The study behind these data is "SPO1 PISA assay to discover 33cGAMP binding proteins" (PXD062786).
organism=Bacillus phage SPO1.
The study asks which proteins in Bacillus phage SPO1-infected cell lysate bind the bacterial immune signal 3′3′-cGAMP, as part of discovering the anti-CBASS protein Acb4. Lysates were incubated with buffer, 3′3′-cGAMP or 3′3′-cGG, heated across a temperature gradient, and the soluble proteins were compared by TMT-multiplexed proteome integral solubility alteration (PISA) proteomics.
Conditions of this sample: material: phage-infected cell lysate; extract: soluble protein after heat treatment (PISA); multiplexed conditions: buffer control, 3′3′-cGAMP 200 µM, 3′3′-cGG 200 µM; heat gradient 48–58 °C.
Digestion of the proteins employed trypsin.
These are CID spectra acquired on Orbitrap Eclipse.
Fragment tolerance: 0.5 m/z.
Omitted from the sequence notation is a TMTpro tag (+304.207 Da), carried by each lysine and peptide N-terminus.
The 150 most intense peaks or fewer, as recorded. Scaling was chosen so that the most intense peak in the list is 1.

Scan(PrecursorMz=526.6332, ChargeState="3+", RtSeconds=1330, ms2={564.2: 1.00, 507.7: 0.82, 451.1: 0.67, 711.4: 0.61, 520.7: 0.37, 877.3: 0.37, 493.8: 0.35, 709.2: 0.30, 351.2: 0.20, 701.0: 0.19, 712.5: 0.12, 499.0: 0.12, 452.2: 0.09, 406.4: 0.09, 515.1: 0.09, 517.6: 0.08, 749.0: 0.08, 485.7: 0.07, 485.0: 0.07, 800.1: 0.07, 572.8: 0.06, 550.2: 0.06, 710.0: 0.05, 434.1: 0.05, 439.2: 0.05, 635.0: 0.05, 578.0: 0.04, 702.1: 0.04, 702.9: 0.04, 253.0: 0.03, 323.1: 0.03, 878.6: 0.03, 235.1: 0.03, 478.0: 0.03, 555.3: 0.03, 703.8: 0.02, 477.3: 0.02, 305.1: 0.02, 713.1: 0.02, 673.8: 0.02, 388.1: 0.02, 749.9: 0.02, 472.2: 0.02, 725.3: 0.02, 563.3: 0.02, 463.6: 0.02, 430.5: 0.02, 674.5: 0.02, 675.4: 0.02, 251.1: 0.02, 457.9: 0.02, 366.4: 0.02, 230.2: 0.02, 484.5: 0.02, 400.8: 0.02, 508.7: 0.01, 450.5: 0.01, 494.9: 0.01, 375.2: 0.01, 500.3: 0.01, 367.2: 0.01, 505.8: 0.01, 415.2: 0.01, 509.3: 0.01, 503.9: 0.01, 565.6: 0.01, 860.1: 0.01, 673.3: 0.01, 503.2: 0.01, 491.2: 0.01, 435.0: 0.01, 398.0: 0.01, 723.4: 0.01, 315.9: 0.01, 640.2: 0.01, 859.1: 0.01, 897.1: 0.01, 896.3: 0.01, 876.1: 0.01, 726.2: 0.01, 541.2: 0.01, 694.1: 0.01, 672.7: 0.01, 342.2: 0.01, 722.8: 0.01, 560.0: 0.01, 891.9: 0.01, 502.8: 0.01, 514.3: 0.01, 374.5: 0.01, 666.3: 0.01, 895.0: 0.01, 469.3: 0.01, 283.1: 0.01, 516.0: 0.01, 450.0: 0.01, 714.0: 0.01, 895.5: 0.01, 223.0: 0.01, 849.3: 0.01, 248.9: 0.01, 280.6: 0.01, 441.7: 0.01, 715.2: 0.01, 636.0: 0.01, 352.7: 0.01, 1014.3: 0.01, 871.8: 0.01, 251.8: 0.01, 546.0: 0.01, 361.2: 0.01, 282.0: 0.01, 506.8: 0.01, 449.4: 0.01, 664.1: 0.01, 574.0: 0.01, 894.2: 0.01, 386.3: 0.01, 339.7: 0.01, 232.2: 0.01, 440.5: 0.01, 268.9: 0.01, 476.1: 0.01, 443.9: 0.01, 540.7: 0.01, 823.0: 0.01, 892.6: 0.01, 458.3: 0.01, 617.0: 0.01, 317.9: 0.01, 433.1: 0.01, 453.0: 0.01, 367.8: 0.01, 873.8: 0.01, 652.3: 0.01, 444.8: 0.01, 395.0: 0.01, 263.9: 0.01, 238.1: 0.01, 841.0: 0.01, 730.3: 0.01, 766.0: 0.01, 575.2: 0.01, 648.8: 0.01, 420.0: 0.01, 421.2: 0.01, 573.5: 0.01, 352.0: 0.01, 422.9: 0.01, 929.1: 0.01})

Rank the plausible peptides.
ESGGNQHLK
Confidence: 99%
Alternative assignments: nothing close

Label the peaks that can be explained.
351.2 [y(3)^2]; 439.2 [b(6)^2]; 451.1 [y(1)]; 452.2 [y(1) M+1]; 499.0 [b(7)-H2O^2 or b(7)-NH3^2]; 507.7 [b(7)^2]; 520.7 [precursor-H2O^3]; 550.2 [a(3)]; 564.2 [y(2)]; 572.8 [y(8)^2]; 578.0 [b(3)]; 635.0 [b(4)]; 636.0 [b(4) M+1]; 877.3 [b(6)]

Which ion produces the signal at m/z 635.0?
At m/z 635.0 the ion is b(4), which denotes the first 4 residues (ESGG), charge 1+.